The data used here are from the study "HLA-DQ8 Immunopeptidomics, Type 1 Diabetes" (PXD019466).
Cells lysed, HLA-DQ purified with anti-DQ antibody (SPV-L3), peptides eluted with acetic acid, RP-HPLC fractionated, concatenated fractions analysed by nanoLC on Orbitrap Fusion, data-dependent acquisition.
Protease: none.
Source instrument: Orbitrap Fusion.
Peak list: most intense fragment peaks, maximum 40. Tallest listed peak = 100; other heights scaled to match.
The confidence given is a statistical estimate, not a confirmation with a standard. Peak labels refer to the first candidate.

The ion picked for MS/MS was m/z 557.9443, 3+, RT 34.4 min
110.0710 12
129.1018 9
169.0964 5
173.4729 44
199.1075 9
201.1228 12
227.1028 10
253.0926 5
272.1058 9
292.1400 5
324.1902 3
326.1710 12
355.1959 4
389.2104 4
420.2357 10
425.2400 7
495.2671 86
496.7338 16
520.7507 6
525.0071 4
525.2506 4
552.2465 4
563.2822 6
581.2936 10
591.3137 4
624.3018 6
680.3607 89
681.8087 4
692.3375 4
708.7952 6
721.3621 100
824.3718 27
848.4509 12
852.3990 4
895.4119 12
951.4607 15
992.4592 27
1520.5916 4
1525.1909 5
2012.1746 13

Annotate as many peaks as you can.
imm(H) = 110.0710, AP internal = 169.0964, PE-CO internal = 199.1075, PE internal = 227.1028, PAC internal = 272.1058, PGH internal = 292.1400, PID internal = 326.1710, PGHK internal = 420.2357, b4+ = 425.2400, y5+ = 495.2671, y10++ = 496.7338, PIDPSA internal = 581.2936, b6-H2O+ = 591.3137, b7+ = 680.3607, y14++ = 681.8087, y7+ = 721.3621, y8+ = 824.3718, b9+ = 848.4509, y9+ = 895.4119, b10+ = 951.4607, y10+ = 992.4592

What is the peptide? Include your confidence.
VPIDPSAPACPEPGHKG
Assignment confidence: high
Alternatives: n/a